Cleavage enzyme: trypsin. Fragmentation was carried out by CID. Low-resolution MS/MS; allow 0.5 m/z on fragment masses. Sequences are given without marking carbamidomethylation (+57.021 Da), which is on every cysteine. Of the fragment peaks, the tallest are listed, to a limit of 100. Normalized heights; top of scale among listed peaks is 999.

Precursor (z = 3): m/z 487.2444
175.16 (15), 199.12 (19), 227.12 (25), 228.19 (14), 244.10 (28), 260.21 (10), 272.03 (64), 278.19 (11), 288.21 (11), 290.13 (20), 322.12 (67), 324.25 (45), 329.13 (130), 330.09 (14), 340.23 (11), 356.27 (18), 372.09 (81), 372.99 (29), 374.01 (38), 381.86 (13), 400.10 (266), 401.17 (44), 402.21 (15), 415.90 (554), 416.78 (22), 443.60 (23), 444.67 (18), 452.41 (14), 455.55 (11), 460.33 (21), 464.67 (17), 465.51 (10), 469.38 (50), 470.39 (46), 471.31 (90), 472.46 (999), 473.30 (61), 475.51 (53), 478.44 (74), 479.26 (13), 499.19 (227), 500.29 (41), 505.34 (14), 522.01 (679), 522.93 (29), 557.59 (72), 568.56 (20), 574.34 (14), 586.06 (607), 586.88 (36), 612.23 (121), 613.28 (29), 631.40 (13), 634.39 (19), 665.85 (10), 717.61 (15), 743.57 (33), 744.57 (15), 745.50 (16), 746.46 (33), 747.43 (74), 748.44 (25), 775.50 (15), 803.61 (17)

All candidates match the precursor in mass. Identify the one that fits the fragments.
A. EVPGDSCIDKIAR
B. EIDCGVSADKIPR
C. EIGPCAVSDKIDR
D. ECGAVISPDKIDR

Option D: ECGAVISPDKIDR. Matches (b and y ions) = 4 for A, 5 for B, 7 for C and 11 for D.

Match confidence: 99%
Assigned peaks:
743.57,y6
415.90,y7++
472.46,y8++
522.01,y9++
557.59,y10++
329.13,b3-H2O
400.10,b4-H2O
499.19,b5-H2O
612.23,b6-H2O
372.09,y6++ or y10+++
586.06,y11++ or b11++
401.17,b4-H2O isotope
500.29,b5-H2O isotope
613.28,b6-H2O isotope
744.57,y6 isotope